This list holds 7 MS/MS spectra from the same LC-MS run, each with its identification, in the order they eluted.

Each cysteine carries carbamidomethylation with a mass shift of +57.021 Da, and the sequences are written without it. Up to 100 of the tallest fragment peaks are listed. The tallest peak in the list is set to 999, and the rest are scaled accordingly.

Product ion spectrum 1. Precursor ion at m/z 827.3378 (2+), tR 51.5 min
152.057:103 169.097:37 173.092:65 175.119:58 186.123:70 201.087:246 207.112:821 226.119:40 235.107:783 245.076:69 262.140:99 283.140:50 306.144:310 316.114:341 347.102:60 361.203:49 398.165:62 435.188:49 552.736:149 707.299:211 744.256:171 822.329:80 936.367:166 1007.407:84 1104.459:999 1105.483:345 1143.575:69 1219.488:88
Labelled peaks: 262.140 -> y2+ +DK, 361.203 -> y3+ +V, 707.299 -> y6+ +CAD, 822.329 -> y7+ +D, 936.367 -> y8+ +N, 1007.407 -> y9+ +A, 1104.459 -> y10+ +P, 552.736 -> y10++, 1219.488 -> y11+ +D, 235.107 -> b2+ +AY, 306.144 -> b3+ +A, 435.188 -> b4+ +E, 207.112 -> a2+, 169.097 -> int PA, 173.092 -> int AE-CO, 201.087 -> int AE, 245.076 -> int ED, 283.140 -> int PAN, 316.114 -> int AED, 347.102 -> int DCA, 398.165 -> int DPAN
ID: AYAEDPANDCADVDK
Estimated confidence: almost certain
Stretches of unproven order: A1-Y2, C10-D12, D14-K15

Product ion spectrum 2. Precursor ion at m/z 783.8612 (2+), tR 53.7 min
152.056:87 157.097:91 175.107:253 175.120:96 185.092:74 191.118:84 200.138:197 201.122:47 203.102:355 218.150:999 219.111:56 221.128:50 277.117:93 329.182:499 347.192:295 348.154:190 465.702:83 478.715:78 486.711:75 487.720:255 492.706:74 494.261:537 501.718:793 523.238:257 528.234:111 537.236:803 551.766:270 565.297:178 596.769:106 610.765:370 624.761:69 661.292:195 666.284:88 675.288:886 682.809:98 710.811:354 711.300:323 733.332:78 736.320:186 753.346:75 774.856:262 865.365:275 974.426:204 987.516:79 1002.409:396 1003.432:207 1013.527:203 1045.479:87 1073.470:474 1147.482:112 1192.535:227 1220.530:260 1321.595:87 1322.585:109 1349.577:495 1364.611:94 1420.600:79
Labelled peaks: 218.150 -> y2+ +AK, 347.192 -> y3+ +E, 494.261 -> y4+ +F, 565.297 -> y5+ +A, 987.516 -> y8+ +REH, 551.766 -> y9++ +D, 1364.611 -> y11+ +FD, 682.809 -> y11++, 733.332 -> y12++ +T, 203.102 -> b2+ +TT, 736.320 -> b6+, 865.365 -> b7+ +E, 1002.409 -> b8+ +H, 501.718 -> b8++, 1073.470 -> b9+ +A, 537.236 -> b9++, 1220.530 -> b10+ +F, 610.765 -> b10++, 1349.577 -> b11+ +E, 675.288 -> b11++, 1420.600 -> b12+ +A, 710.811 -> b12++, 200.138 -> y2-H2O+, 201.122 -> y2-NH3+, 329.182 -> y3-H2O+, 185.092 -> b2-H2O+, 492.706 -> b8-H2O++, 528.234 -> b9-H2O++, 666.284 -> b11-H2O++, 175.107 -> a2+, 974.426 -> a8+, 1192.535 -> a10+, 774.856 -> precursor-H2O++, 191.118 -> int AF-CO, 219.111 -> int AF, 277.117 -> int FE, 348.154 -> int AFE
ID: TTFDDREHAFEAK
Estimated confidence: almost certain
Stretches of unproven order: F3-D4

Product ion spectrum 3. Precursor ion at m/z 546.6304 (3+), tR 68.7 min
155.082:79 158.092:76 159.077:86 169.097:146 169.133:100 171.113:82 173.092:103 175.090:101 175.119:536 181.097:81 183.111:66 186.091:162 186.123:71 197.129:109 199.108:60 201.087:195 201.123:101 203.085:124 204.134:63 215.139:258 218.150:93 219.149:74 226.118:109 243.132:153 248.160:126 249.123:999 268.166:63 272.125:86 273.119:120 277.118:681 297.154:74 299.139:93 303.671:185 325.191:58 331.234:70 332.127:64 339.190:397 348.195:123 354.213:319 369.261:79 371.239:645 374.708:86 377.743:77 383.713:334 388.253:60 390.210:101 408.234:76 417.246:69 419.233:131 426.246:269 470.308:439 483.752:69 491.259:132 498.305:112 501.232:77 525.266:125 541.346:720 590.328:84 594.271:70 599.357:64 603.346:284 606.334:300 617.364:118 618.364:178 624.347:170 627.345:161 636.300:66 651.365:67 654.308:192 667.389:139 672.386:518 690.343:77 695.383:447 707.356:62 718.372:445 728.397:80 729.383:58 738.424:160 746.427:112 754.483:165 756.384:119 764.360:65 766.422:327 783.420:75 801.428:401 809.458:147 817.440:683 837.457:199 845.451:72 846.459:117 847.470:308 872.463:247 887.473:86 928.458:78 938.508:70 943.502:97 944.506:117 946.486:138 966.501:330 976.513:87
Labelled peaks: 175.119 -> y1+ +R, 371.239 -> y3+ +PV, 186.123 -> y3++, 470.308 -> y4+ +V, 541.346 -> y5+ +A, 672.386 -> y6+ +M, 801.428 -> y7+ +E, 872.463 -> y8+ +A, 943.502 -> y9+ +A, 426.246 -> b4+, 624.347 -> b6+ +PT, 695.383 -> b7+ +A, 348.195 -> b7++, 766.422 -> b8+ +A, 383.713 -> b8++, 837.457 -> b9+ +A, 419.233 -> b9++, 966.501 -> b10+ +E, 483.752 -> b10++, 158.092 -> y1-NH3+, 354.213 -> y3-NH3+, 783.420 -> y7-H2O+, 408.234 -> b4-H2O+, 606.334 -> b6-H2O+, 303.671 -> b6-H2O++, 339.190 -> b7-H2O++, 374.708 -> b8-H2O++, 667.389 -> a7+, 738.424 -> a8+, 809.458 -> a9+, 938.508 -> a10+, 155.082 -> int TA-H2O, 169.097 -> int AP, 169.133 -> int VP-CO, 171.113 -> int AV, 173.092 -> int TA, 175.090 -> int MA-CO, 181.097 -> int PT-H2O, 197.129 -> int VP, 199.108 -> int PT, 201.087 -> int AE, 203.085 -> int MA, 268.166 -> int AVP, 272.125 -> int AAE, 332.127 -> int AEM
ID: RAPTPTAAAEMAVPVR
Estimated confidence: almost certain
Stretches of unproven order: R1-T4, P5-T6, P14-V15

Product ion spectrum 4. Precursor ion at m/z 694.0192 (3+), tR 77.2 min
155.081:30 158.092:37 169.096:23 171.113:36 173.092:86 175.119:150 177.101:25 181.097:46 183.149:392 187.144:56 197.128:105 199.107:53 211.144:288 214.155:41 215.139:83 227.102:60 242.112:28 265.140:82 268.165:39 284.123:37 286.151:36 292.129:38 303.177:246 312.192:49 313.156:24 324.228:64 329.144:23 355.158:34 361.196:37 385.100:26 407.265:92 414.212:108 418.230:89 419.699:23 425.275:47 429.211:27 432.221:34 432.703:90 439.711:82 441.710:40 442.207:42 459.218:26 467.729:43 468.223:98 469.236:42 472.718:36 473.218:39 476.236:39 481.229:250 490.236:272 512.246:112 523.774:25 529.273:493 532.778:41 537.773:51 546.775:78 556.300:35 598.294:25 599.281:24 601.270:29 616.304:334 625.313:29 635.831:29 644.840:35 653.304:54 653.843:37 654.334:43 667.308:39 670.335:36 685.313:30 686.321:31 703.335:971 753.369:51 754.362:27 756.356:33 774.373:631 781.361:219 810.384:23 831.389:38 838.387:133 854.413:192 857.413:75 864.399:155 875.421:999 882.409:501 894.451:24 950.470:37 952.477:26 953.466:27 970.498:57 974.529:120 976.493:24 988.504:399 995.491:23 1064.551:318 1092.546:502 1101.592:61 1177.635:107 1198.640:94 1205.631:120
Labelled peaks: 175.119 -> y1+ +R, 303.177 -> y3+ +GA, 432.221 -> y4+ +E, 529.273 -> y5+ +P, 265.140 -> y5++, 616.304 -> y6+ +S, 703.335 -> y7+ +S, 774.373 -> y8+ +A, 875.421 -> y9+ +T, 988.504 -> y10+ +I, 1101.592 -> y11+ +I, 1198.640 -> y12+ +P, 361.196 -> b3+ +GFR, 490.236 -> b4+ +E, 653.304 -> b5+ +Y, 781.361 -> b6+ +Q, 882.409 -> b7+ +T, 441.710 -> b7++, 1092.546 -> b9+ +PI, 546.775 -> b9++, 1205.631 -> b10+ +I, 653.843 -> b11++ +T, 953.466 -> b18++, 158.092 -> y1-NH3+, 286.151 -> y3-NH3+, 414.212 -> y4-H2O+, 512.246 -> y5-NH3+, 598.294 -> y6-H2O+, 599.281 -> y6-NH3+, 756.356 -> y8-H2O+, 857.413 -> y9-H2O+, 429.211 -> y9-H2O++, 970.498 -> y10-H2O+, 473.218 -> b4-NH3+, 864.399 -> b7-H2O+, 432.703 -> b7-H2O++, 481.229 -> b8-H2O++, 537.773 -> b9-H2O++, 644.840 -> b11-H2O++, 177.101 -> a2+, 625.313 -> a5+, 753.369 -> a6+, 854.413 -> a7+, 1064.551 -> a9+, 1177.635 -> a10+, 155.081 -> int TA-H2O, 171.113 -> int TP-CO, 173.092 -> int TA, 181.097 -> int TP-H2O, 183.149 -> int PI-CO, 187.144 -> int IT-CO, 197.128 -> int IT-H2O, 199.107 -> int TP, 211.144 -> int PI, 215.139 -> int IT, 227.102 -> int PE, 284.123 -> int PEG, 292.129 -> int YQ, 312.192 -> int TPI, 324.228 -> int PII, 355.158 -> int PEGA, 425.275 -> int TPII
ID: GFREYQTPIITASSPEGAR
Estimated confidence: almost certain
Stretches of unproven order: G1-R3, G17-A18

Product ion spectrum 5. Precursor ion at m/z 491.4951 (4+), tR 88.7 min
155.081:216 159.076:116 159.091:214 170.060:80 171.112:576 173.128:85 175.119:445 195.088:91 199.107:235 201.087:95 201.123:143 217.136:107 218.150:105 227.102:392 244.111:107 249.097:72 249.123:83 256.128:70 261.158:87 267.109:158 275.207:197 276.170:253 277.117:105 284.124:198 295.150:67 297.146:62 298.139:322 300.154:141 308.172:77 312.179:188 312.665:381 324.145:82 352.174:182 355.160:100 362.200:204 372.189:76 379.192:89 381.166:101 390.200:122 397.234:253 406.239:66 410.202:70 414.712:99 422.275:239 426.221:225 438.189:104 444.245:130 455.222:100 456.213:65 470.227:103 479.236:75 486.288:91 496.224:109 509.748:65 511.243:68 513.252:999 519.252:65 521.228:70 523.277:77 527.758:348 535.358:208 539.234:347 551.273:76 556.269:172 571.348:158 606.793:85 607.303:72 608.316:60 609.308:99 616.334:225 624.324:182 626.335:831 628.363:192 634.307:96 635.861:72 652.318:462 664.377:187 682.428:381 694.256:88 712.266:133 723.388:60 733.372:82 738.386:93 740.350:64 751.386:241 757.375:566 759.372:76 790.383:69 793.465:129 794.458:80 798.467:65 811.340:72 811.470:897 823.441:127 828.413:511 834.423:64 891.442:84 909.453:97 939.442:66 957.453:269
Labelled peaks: 175.119 -> y1+ +R, 312.179 -> y2+ +H, 426.221 -> y3+ +N, 513.252 -> y4+ +S, 626.335 -> y5+ +L, 757.375 -> y6+ +M, 379.192 -> y6++, 828.413 -> y7+ +A, 414.712 -> y7++, 957.453 -> y8+ +E, 479.236 -> y8++, 527.758 -> y9++ +P, 352.174 -> y9+++, 556.269 -> y10++ +G, 606.793 -> y11++ +T, 159.076 -> b2+ +TG, 539.234 -> b5+ +WHG, 652.318 -> b6+ +I, 751.386 -> b7+ +V, 909.453 -> b9+ +TG, 295.150 -> y2-NH3+, 496.224 -> y4-NH3+, 609.308 -> y5-NH3+, 740.350 -> y6-NH3+, 939.442 -> y8-H2O+, 470.227 -> y8-H2O++, 521.228 -> b5-H2O+, 634.307 -> b6-H2O+, 733.372 -> b7-H2O+, 834.423 -> b8-H2O+, 891.442 -> b9-H2O+, 511.243 -> a5+, 624.324 -> a6+, 723.388 -> a7+, 155.081 -> int GP, 171.112 -> int GI, 173.128 -> int VT-CO, 195.088 -> int HG, 199.107 -> int PE-CO, 201.087 -> int EA, 201.123 -> int VT, 227.102 -> int PE, 256.128 -> int TGP, 284.124 -> int GPE, 298.139 -> int PEA, 308.172 -> int HGI, 324.145 -> int WH, 355.160 -> int GPEA, 381.166 -> int GWH, 438.189 -> int GWHG, 159.091 -> Imm-W
ID: TGWHGIVTGPEAMLSNHR
Estimated confidence: almost certain
Stretches of unproven order: T1-G2, W3-G5

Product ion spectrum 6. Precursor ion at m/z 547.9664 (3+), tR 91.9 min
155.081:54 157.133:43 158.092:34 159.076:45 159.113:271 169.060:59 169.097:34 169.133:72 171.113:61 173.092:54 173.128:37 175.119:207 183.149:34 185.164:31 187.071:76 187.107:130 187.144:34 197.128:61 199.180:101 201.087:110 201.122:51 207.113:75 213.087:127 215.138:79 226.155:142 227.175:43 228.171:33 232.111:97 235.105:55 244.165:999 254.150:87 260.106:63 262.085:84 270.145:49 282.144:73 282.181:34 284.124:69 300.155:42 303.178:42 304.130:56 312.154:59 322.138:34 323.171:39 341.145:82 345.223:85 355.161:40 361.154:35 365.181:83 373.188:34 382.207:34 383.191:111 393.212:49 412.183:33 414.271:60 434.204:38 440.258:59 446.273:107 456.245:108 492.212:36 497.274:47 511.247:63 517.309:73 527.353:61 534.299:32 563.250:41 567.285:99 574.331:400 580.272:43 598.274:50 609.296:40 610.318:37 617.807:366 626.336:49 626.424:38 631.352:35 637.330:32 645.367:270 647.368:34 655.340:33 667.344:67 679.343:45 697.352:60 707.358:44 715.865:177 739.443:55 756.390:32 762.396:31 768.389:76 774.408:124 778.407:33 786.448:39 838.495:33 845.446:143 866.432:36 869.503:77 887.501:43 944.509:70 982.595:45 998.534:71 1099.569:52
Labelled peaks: 244.165 -> y2+ +PK, 456.245 -> y4+ +PD, 869.503 -> y8+, 982.595 -> y9+ +L, 187.071 -> b2+ +EG, 300.155 -> b3+ +L, 226.155 -> y2-H2O+, 169.060 -> b2-H2O+, 282.144 -> b3-H2O+, 383.191 -> b4-H2O+, 159.076 -> a2+, 312.154 -> int VPD, 361.154 -> int TCV, 373.188 -> int CVL, 414.271 -> int SVKV
ID: EGLTCVLSVKVPDPK
Estimated confidence: highly likely
Stretches of unproven order: E1-G2, T4-V6, S8-V11, P12-D13, P14-K15

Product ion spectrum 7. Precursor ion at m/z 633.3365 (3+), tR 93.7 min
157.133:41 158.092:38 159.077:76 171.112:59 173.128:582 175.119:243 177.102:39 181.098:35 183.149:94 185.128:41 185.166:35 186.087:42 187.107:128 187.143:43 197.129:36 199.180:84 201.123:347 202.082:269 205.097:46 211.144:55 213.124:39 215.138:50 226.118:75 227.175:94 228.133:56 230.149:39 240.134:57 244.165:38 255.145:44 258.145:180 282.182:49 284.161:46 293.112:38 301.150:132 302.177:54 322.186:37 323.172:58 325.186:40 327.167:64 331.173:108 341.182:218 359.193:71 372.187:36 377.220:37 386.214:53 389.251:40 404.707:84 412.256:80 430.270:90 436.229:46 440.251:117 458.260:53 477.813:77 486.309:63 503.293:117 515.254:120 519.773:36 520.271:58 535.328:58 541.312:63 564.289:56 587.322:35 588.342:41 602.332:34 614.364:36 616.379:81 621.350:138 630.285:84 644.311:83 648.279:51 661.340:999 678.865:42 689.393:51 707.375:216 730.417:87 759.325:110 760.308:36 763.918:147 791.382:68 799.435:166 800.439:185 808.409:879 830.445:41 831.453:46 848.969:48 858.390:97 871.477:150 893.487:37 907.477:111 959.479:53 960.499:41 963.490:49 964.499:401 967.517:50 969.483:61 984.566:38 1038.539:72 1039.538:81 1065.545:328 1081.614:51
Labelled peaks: 175.119 -> y1+ +R, 477.813 -> y9++, 535.328 -> y10++ +D, 621.350 -> y12++ +GD, 678.865 -> y13++ +D, 707.375 -> y14++ +G, 763.918 -> y15++ +L, 799.435 -> y16++ +A, 848.969 -> y17++ +V, 202.082 -> b2+ +SN, 301.150 -> b3+ +V, 372.187 -> b4+ +A, 158.092 -> y1-NH3+
ID: SNVALGDGDDAALALAIRR
Estimated confidence: highly likely
Stretches of unproven order: S1-N2, G8-D9, A11-R18
Probably co-isolated: SLTGVFPQNFR, 2+, precursor 633.34. Ions: 201.123 -> b2+, 322.186 -> y2+, 359.193 -> b4+, 436.229 -> y3+, 458.260 -> b5+, 564.289 -> y4+, 661.340 -> y5+, 808.409 -> y6+, 830.445 -> b8+, 907.477 -> y7+, 964.499 -> y8+, 1065.545 -> y9+

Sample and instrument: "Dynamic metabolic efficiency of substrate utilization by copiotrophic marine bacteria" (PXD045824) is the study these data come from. Species listed for the study: Alteromonas macleodii and Ruegeria pomeroyi DSS-3. The sample: strain: DSS-3; material: cells; medium: acetate. Protein cleavage by trypsin. Which instrument? Orbitrap Fusion.